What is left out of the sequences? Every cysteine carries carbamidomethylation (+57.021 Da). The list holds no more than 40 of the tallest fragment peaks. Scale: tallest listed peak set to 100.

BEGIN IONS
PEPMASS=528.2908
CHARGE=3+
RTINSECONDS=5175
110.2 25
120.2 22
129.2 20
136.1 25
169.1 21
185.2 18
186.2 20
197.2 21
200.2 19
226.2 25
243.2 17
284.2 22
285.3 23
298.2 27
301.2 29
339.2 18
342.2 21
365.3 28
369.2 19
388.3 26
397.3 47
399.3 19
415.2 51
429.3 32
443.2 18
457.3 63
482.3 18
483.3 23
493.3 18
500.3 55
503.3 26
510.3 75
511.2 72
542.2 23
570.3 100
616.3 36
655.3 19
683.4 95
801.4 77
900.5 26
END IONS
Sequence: HGFDILVGQIDGALK (low); or HGFDLLVGQIDGALK (low)
Precursor neutral mass: 1581.851 Da
Fragment matches (best match): {"imm. F": 120.2, "y1-H2O": 129.2, "y2-NH3": 243.2, "b3 or b6 2+": 342.2, "y4": 388.3, "a4": 429.3, "b4": 457.3, "y5": 503.3, "a5": 542.2, "b5": 570.3, "y6": 616.3, "a6": 655.3, "b6": 683.4, "y8": 801.4, "y9": 900.5}

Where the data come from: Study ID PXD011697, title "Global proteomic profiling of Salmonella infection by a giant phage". Recorded for this sample: organism: Salmonella enterica serovar Typhimurium; material: cells; medium: M9CA medium with glucose. Protease for the digest: trypsin. Mass spectrometer: Orbitrap Fusion Lumos. MS2 resolution: low (0.5 m/z tolerance).